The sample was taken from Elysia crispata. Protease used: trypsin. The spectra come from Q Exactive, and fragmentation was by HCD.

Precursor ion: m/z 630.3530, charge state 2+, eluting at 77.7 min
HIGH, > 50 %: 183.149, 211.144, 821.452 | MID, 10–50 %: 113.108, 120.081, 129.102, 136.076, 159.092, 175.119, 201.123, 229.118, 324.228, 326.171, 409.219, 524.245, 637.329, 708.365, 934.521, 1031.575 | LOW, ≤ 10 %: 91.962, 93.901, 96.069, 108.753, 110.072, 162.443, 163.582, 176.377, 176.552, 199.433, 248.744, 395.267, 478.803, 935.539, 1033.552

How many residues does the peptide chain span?
11 residues in total.

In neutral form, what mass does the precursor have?
The calculation (m/z − 1.00728) × 2 returns 1258.691 Da.

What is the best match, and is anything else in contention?
DLPILAIDSFR 99%

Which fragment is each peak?
120.08 (immonium F), 175.12 (y1), 183.15 (internal LP-CO), 201.12 (a2), 211.14 (internal LP), 229.12 (b2), 324.23 (internal LPI), 326.17 (b3), 395.27 (internal PILA), 409.22 (y3), 524.25 (y4), 637.33 (y5), 708.37 (y6), 821.45 (y7), 1031.58 (y9)

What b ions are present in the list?
b2 and b3.